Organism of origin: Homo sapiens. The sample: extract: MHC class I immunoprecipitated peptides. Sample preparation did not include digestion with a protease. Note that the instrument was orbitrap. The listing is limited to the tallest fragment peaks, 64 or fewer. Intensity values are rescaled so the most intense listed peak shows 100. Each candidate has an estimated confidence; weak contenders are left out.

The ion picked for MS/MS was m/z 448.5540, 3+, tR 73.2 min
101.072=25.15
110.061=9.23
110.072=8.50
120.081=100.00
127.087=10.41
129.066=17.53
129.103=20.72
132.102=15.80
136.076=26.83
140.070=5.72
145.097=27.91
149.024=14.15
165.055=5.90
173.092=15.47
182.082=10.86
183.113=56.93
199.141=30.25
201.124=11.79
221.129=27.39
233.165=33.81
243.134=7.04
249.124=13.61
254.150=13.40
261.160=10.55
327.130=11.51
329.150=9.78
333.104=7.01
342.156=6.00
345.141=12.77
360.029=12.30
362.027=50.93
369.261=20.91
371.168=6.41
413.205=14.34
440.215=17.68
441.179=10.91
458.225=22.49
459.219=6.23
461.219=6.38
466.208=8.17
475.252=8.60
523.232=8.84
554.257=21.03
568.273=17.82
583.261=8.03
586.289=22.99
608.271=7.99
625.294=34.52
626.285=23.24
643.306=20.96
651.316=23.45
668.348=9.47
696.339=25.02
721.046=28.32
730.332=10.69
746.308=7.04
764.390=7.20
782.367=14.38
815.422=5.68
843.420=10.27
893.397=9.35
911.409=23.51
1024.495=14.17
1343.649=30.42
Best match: ATFLEMKGHFY
P(correct): 99%
Alternative assignments: nothing close
Modified residues: none; Explained intensity: 30%; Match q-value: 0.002; Residues whose order the peaks leave open: A1-T2, M6-K7
Peak annotations: 110.072 [imm(H)]; 120.081 [imm(F)]; 136.076 [imm(Y)]; 145.097 [a2]; 173.092 [b2]; 182.082 [y1]; 329.150 [y2]; 342.156 [int(GHF)]; 466.208 [y3]; 523.232 [y4]; 586.289 [y9++]; 782.367 [y6]; 893.397 [y7-H2O]; 911.409 [y7]; 1024.495 [y8]; 1343.649 [p]